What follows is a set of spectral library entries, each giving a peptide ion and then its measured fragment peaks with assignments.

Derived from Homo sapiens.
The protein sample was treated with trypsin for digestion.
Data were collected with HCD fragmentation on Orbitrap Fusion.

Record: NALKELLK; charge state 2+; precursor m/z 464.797
70.029 8
70.066 27
72.081 31
74.061 5
84.045 6 imm E-H2O
84.081 32 imm K-NH3
86.097 100 imm L/I
87.056 10 a1
88.040 13
110.071 25
120.081 16
129.102 39 y1-H2O
130.086 20 y1-NH3
136.076 9
141.066 9
147.113 41 y1
155.081 7
158.092 34 a2
175.119 13
185.165 16
186.087 24 b2
213.160 8
223.156 6
251.150 8
256.165 8
260.197 8 y2
299.171 9 b3
372.256 5 y6++
373.282 5 y3
407.773 15 y7++
412.765 14
456.281 11 precursor-NH3++
484.314 11 y4-H2O
502.325 10 y4
546.303 5
630.418 19 y5
645.368 6
669.391 8 b6
716.403 17
743.503 24 y6
Certainty: 99%

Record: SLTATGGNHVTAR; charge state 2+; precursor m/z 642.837
136.076 15
145.098 13 int. TA-CO
147.114 13
173.093 15 int. TA
173.129 86 a2
175.120 32 y1
185.129 10
201.124 47 b2
244.167 12
256.167 19
258.146 16
275.173 16
284.161 25 b3-H2O
302.172 24 b3
347.206 18 y3
355.199 17 b4-H2O
369.251 11
406.214 12 y8++
431.238 15
446.274 10 y4
456.738 28 y9++
459.295 12
472.279 13
492.257 17 y10++
533.775 14 y11-H2O++
542.781 39 y11++
565.317 21 y5-H2O
583.335 13 y5
608.342 22
620.841 11
624.293 14
627.848 29
633.837 11 precursor-H2O++
634.325 13 precursor-NH3++
754.399 21 y7
756.429 12
811.420 88 y8
912.469 100 y9
983.506 63 y10
1084.555 66 y11
Certainty: 99%